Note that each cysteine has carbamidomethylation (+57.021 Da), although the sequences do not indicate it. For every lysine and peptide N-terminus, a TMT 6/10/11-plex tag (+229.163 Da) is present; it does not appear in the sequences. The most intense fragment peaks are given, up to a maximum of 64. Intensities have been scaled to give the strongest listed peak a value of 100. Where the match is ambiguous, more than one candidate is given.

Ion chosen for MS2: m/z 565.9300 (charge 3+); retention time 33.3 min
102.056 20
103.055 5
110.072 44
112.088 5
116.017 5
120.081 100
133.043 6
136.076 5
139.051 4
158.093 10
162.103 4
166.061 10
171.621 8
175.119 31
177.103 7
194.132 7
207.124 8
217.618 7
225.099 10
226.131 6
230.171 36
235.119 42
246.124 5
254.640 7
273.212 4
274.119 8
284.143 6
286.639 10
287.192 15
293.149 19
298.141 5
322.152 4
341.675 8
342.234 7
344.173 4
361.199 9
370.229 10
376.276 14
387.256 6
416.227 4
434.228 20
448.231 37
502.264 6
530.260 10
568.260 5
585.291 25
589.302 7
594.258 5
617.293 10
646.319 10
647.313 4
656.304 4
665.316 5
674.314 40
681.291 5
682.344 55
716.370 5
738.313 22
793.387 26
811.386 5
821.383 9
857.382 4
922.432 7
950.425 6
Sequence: GM[Oxidation]CSGFEPHSWR
How sure: high, 90%
Lower-ranked matches: none
Modified residues: oxidation on M2; Monoisotopic mass: 1694.7496 Da; Precursor error: +10.9 ppm; Bond coverage: 11 of 11; From protein: LIM and cysteine-rich domains protein 1 (Lmcd1, Q8VEE1); Protein's organism: Mus musculus; Observed mass: 1694.768 Da; Residues the ladder does not order: none
Peaks accounted for: 175.12 = y_1 | 361.20 = y_2 | 448.23 = y_3 | 585.29 = y_4 | 293.15 = y_4^2 | 682.34 = y_5 | 341.68 = y_5^2 | 811.39 = y_6 | 287.19 = b_1 | 434.23 = b_2 | 594.26 = b_3 | 681.29 = b_4 | 738.31 = b_5 | 158.09 = y_1-NH3 | 344.17 = y_2-NH3 | 568.26 = y_4-NH3 | 284.14 = y_4-H2O^2 | 665.32 = y_5-NH3 | 370.23 = b_2-CH4SO | 530.26 = b_3-CH4SO | 617.29 = b_4-CH4SO | 674.31 = b_5-CH4SO | 821.38 = b_6-CH4SO | 950.43 = b_7-CH4SO | 207.12 = internal-PH-CO | 225.10 = internal-HS | 235.12 = internal-PH | 246.12 = internal-SW-CO | 274.12 = internal-SW | 322.15 = internal-PHS | 102.06 = imm(E) | 110.07 = imm(H) | 112.09 = imm(R-NH3) | 120.08 = imm(F) | 133.04 = imm(C(cam)) | 230.17 = intact tag

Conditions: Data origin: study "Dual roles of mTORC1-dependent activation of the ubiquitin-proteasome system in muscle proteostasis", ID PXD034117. The sample material stems from Mus musculus. Conditions of this sample: material: skeletal muscle. Proteolytic enzyme: trypsin. Instrument used: Q Exactive HF.